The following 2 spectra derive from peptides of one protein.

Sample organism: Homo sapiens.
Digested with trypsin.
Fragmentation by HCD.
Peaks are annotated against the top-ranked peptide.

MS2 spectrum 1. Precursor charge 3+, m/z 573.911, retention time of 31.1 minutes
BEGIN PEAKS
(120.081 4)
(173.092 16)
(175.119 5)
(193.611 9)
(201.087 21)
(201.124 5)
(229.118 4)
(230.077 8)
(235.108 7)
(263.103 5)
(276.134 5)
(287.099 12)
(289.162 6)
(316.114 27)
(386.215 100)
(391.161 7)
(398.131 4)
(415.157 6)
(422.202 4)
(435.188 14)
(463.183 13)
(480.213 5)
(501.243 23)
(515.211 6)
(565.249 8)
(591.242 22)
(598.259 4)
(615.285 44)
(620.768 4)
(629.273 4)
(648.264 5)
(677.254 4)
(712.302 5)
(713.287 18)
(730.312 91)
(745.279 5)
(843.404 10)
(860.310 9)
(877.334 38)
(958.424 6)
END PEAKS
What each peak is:
- y1+ +R, 175.119
- y2+ +N, 289.162
- y3+ +P, 386.215
- y3++, 193.611
- y4+ +D, 501.243
- y5+ +N, 615.285
- y6+ +D, 730.312
- y7+ +L, 843.404
- y7++, 422.202
- y8+ +D, 958.424
- y10++ +GN, 565.249
- y11++ +Q, 629.273
- b2+ +AE, 201.087
- b3+ +D, 316.114
- b4+ +F, 463.183
- b5+ +Q, 591.242
- b6+ +G, 648.264
- b8+ +ND, 877.334
- y5-NH3+, 598.259
- y6-H2O+, 712.302
- y6-NH3+, 713.287
- y11-NH3++, 620.768
- b7-NH3+, 745.279
- b8-NH3+, 860.310
- a2+, 173.092
- a4+, 435.188
- int DL-CO, 201.124
- int DL, 229.118
- int ND, 230.077
- int DF-CO, 235.108
- int DF, 263.103
- int FQ, 276.134
- int GND, 287.099
- int DFQ, 391.161
- int QGND, 415.157
- immonium F, 120.081
Rank 1: AEDFQGNDLDNDPNR - almost certain

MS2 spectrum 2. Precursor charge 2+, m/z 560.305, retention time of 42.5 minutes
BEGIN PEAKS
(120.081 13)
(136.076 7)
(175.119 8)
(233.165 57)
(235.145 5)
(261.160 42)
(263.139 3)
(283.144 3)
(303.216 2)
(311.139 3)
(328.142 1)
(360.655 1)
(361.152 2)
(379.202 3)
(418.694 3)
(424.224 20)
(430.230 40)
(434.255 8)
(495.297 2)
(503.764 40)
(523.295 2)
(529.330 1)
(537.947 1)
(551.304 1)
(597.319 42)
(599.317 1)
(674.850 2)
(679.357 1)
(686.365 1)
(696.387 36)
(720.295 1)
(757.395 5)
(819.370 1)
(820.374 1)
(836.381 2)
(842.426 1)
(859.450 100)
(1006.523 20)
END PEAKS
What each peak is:
- y1+ +R, 175.119
- y2+ +K, 303.216
- y3+ +M, 434.255
- y4+ +Y, 597.319
- y5+ +V, 696.387
- y6+ +Y, 859.450
- y6++, 430.230
- y7+ +F, 1006.523
- y7++, 503.764
- b2+ +IF, 261.160
- b3+ +Y, 424.224
- b4+ +V, 523.295
- y5-NH3+, 679.357
- y6-NH3+, 842.426
- a2+, 233.165
- a4+, 495.297
- prec-H2O++, 551.304
- int YV-CO, 235.145
- int YV, 263.139
- int FY-CO, 283.144
- int FY, 311.139
- immonium F, 120.081
- immonium Y, 136.076
Rank 1: IFYVYMKR - almost certain

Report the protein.
Protein SSX2 (SSX2, Q16385).

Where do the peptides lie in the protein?
IFYVYMKR (46-53), AEDFQGNDLDNDPNR (76-90).

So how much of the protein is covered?
Residue count: 23 covered of 188 total (12%).